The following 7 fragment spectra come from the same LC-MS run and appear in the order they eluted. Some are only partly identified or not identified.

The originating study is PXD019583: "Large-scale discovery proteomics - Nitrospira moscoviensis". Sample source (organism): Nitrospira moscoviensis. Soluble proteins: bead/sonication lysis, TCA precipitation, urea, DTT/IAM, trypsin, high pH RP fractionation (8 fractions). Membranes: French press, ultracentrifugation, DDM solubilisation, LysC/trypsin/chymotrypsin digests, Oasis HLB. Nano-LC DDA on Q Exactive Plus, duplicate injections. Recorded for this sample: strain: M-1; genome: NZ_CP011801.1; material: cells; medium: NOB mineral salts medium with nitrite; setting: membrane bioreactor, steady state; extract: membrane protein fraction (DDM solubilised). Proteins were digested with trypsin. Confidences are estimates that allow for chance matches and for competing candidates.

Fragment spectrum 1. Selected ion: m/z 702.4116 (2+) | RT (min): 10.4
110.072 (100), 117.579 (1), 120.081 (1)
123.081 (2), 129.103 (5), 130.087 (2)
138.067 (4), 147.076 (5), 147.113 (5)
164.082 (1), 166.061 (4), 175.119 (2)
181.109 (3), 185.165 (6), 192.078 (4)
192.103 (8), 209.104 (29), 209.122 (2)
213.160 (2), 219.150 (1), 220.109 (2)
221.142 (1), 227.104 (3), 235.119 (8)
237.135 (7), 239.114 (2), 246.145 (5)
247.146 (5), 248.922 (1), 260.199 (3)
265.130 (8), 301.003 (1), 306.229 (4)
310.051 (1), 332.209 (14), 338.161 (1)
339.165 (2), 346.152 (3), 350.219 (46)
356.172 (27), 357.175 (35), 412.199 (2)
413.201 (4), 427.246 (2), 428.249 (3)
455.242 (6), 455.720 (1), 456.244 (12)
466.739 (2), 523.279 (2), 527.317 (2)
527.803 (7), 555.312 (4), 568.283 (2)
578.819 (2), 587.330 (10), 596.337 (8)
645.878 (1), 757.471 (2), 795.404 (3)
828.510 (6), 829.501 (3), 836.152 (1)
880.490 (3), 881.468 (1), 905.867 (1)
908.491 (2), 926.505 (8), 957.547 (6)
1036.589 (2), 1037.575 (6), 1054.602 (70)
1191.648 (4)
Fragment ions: 110.072 (imm H); 1054.602 (y9); 350.219 (b3); 332.209 (b3-H2O); 587.330 (y10-H2O²⁺); 596.337 (y10²⁺); 235.119 (HP internal); 237.135 (VH internal); 527.803 (y9²⁺); 1037.575 (y9-NH3); 828.510 (y7); 957.547 (y8); 185.165 (a2); 129.103 (y1-H2O); 147.113 (y1); 1191.648 (y10); 227.104 (PE internal); 260.199 (y2); 213.160 (b2); 1036.589 (y9-H2O); 568.283 (PEANR internal); 757.471 (y6); 130.087 (y1-NH3); 645.878 (y11²⁺)
Possible peptides:
1. IVHPEANRVQIK (confidence 0.99)
Calculated mass: 1402.8045 Da
Specificity: one end was not made by the enzyme

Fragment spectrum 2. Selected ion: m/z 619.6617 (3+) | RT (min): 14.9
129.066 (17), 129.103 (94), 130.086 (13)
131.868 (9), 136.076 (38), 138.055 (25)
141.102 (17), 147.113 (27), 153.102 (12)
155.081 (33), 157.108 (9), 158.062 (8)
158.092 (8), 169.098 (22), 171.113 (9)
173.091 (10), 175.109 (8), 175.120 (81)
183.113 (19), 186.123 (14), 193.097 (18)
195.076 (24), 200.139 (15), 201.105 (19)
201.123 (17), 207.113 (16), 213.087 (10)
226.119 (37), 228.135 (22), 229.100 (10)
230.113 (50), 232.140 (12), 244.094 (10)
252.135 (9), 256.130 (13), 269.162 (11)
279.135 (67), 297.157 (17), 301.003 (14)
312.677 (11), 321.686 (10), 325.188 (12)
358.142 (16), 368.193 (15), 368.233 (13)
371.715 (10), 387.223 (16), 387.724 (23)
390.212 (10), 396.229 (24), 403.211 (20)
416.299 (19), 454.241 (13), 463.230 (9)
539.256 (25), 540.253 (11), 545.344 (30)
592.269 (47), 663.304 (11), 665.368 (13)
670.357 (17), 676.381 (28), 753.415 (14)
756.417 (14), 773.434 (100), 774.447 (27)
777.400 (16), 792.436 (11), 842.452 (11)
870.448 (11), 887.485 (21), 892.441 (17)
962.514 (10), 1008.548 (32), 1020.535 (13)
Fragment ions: 773.434 (y6); 175.120 (y1); 279.135 (b5²⁺); 230.113 (TAG internal); 545.344 (y4); 676.381 (y5); 539.256 (b5-H2O); 887.485 (y7); 416.299 (y3); 670.357 (b6); 387.223 (y6²⁺); 358.142 (PME internal); 200.139 (y3-NH3²⁺); 756.417 (y6-NH3); 842.452 (b8); 870.448 (y7-NH3); 244.094 (b2); 157.108 (y1-H2O); 158.092 (y1-NH3)
Possible peptides:
1. [Carbamidomethyl]-EGAKNITAGANPMEIKR (confidence 0.70)
2. anything else (confidence 0.30)

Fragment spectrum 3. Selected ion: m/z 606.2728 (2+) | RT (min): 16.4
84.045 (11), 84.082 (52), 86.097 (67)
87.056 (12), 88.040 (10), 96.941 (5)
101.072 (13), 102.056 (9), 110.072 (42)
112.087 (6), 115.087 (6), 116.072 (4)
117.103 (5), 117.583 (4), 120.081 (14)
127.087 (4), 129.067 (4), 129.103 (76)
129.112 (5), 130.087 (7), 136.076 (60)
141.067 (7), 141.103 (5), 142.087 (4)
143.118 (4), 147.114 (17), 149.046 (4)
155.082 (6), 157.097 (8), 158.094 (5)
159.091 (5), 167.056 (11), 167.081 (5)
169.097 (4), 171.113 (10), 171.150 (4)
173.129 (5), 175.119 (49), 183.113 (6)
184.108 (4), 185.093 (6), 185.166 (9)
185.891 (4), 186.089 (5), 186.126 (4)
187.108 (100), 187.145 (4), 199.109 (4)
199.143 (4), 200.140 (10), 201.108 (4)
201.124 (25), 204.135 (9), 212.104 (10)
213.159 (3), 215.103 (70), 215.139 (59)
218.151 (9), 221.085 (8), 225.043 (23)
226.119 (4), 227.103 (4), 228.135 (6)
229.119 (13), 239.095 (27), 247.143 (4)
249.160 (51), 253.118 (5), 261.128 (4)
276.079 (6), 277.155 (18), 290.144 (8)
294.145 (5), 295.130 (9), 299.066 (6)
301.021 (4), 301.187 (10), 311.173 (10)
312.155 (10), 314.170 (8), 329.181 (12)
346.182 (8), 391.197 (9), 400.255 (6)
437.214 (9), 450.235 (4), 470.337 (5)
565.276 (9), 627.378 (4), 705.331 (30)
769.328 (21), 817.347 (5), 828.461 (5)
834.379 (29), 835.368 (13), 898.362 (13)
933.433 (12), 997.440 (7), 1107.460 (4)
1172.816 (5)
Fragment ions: 187.108 (a2); 215.103 (b2); 175.119 (y1); 705.331 (y6-CH4SO); 769.328 (y6); 120.081 (imm F); 898.362 (y7); 101.072 (imm Q); 84.045 (imm E-H2O); 88.040 (a1); 102.056 (imm E); 565.276 (y4); 437.214 (y3); 314.170 (b3); 290.144 (y2); 997.440 (y8); 112.087 (imm R-NH3); 129.112 (imm R); 158.094 (y1-NH3)
Possible peptides:
1. DVVEGM[Oxidation]QFDR (confidence 0.99)
Calculated mass: 1210.5288 Da
Specificity: one end was not made by the enzyme

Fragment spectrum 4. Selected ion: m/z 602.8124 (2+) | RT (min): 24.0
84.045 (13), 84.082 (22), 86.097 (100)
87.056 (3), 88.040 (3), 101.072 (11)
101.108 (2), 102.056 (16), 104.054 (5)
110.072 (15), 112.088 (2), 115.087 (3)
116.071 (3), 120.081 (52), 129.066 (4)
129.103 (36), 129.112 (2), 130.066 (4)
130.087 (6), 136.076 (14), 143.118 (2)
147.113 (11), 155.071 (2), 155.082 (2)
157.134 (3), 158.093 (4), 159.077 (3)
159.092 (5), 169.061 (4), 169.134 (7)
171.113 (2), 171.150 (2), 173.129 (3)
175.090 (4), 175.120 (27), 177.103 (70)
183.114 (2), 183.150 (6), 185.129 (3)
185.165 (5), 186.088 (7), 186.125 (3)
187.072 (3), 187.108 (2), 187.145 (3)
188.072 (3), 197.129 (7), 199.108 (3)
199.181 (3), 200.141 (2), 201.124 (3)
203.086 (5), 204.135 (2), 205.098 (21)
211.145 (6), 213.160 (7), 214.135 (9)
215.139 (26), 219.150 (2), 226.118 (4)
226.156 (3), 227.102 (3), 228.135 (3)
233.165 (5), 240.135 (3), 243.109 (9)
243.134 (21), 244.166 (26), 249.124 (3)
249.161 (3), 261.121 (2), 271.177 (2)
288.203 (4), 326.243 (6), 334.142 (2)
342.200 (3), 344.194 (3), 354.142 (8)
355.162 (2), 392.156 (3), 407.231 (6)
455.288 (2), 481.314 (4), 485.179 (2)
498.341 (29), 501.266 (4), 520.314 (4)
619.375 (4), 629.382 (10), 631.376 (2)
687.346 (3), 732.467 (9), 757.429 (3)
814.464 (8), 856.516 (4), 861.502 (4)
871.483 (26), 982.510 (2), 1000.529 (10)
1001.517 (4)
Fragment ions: 86.097 (imm L/I); 177.103 (a2); 120.081 (imm F); 498.341 (y4); 175.120 (y1); 871.483 (y8); 205.098 (b2); 102.056 (imm E); 84.045 (imm E-H2O); 101.072 (imm Q); 1000.529 (y9); 629.382 (y5); 243.109 (GGQ internal); 814.464 (y7); 186.088 (GQ internal); 211.145 (PL internal); 183.150 (PL-CO internal); 104.054 (imm M); 158.093 (y1-NH3); 169.061 (EG-H2O internal); 288.203 (y2); 481.314 (y4-NH3); 187.072 (EG internal); 159.077 (EG-CO internal); 982.510 (y9-H2O); 334.142 (b3); 112.088 (imm R-NH3); 271.177 (y2-NH3)
Possible peptides:
1. GFEGGQMPLIR (confidence 0.99)
Calculated mass: 1203.6070 Da
Specificity: one end was not made by the enzyme

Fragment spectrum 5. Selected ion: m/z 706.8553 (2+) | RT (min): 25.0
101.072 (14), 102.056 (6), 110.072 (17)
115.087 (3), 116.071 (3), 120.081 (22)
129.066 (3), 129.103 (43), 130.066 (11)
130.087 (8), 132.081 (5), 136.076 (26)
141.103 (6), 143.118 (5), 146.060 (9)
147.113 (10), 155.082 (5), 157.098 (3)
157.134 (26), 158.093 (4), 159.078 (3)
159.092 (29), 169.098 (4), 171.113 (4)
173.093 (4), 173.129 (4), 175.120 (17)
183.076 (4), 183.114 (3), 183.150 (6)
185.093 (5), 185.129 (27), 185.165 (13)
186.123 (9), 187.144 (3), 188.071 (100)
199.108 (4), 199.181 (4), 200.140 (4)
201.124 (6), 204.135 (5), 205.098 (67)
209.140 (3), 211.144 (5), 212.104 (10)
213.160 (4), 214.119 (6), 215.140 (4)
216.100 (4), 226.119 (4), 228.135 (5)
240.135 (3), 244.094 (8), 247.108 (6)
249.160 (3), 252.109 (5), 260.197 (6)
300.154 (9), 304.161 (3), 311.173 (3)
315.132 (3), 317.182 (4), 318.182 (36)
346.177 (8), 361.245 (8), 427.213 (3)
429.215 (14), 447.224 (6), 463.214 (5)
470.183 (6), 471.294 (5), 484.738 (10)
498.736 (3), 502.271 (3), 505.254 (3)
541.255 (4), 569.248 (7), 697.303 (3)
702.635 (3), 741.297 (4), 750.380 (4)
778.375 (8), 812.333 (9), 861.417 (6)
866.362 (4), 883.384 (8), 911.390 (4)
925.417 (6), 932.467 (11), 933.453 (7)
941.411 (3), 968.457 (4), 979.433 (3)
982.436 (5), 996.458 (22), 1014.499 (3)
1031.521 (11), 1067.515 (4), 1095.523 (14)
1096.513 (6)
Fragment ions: 205.098 (y1); 318.182 (y2); 159.092 (imm W); 185.129 (b2); 157.134 (a2); 996.458 (b9); 110.072 (imm H); 101.072 (imm Q); 1095.523 (b10); 1031.521 (b10-CH4SO); 484.738 (y8-NH3²⁺); 300.154 (b3); 778.375 (b7); 861.417 (b8-CH4SO); 925.417 (b8); 1096.513 (y9-NH3); 470.183 (NHM[Oxidation]A internal); 463.214 (b8²⁺); 968.457 (y8-NH3); 315.132 (ADQ internal); 498.736 (b9²⁺); 979.433 (b9-NH3)
Possible peptides:
1. IADQVNHM[Oxidation]AVLW (confidence 0.99)
Calculated mass: 1411.6918 Da
Specificity: one end was not made by the enzyme

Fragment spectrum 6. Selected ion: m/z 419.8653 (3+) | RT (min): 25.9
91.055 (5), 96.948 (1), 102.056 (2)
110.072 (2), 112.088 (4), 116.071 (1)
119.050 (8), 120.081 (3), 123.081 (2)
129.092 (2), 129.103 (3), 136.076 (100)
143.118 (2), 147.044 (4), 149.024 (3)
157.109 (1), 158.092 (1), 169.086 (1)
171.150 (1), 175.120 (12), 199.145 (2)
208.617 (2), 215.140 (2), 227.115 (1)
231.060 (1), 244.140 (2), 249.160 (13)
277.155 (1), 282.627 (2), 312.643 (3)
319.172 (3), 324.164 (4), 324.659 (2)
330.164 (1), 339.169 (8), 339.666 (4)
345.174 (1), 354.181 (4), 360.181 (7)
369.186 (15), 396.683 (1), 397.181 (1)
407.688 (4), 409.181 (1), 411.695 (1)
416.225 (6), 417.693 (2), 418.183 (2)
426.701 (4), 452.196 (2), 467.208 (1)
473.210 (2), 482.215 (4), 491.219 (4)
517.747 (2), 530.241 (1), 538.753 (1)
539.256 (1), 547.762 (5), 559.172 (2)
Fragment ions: 136.076 (imm Y); 249.160 (a2); 175.120 (y1); 416.225 (y4); 547.762 (y10²⁺); 491.219 (y9²⁺); 482.215 (y9-H2O²⁺); 426.701 (y8²⁺); 112.088 (imm R-NH3); 319.172 (y3); 244.140 (y2-H2O); 208.617 (y4²⁺); 559.172 (b4); 417.693 (y8-H2O²⁺); 418.183 (y8-NH3²⁺); 102.056 (imm E); 277.155 (b2); 158.092 (y1-NH3); 539.256 (y10-H2O²⁺+i); 538.753 (y10-H2O²⁺); 157.109 (y1-H2O)
Possible peptides:
1. YLEDLGIPGSR and a calcium ion in place of two protons (+37.947 Da), position not fixed by the fragments (confidence 0.90)

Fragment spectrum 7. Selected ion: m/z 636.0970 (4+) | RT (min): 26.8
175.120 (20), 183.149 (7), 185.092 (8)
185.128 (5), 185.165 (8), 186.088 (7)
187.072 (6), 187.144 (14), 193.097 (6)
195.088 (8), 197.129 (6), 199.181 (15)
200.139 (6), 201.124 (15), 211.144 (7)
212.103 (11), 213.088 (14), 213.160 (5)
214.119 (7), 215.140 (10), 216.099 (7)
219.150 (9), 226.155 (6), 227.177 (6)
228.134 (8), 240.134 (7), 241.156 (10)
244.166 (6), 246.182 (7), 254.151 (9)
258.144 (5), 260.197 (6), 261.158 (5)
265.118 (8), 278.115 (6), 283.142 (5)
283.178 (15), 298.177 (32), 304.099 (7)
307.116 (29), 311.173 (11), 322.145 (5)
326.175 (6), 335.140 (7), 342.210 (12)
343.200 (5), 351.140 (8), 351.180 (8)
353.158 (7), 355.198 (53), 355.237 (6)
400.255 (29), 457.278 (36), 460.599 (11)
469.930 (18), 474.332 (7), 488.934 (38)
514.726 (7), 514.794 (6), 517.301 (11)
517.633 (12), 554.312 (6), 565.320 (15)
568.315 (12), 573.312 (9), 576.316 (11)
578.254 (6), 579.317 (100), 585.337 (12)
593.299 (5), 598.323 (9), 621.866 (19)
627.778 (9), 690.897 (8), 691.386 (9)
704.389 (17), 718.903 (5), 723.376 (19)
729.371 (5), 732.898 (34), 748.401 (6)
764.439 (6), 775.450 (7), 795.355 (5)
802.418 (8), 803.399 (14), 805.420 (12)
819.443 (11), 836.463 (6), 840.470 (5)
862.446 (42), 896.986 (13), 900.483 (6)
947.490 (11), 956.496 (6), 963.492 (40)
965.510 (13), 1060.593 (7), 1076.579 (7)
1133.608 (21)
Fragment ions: 579.317 (b9²⁺); 862.446 (y9); 963.492 (y10); 488.934 (b12³⁺); 457.278 (y5); 732.898 (b12²⁺); 400.255 (y4); 1133.608 (y12); 469.930 (b11³⁺); 704.389 (b11²⁺); 896.986 (b16²⁺); 585.337 (y6); 568.315 (y6-NH3); 342.210 (b5²⁺); 805.420 (y8); 311.173 (GPGV internal); 212.103 (GPG internal); 598.323 (b16³⁺); 254.151 (PGV internal); 1076.579 (y11); 216.099 (TGG internal); 246.182 (y2); 748.401 (y7); 278.115 (GGY internal); 514.794 (b8²⁺); 283.142 (QGP internal)
Possible peptides:
1. RIWARPTFEIHGLTGGYQGPGVK isolated at M+1 (confidence 0.99)
Calculated mass: 2539.3448 Da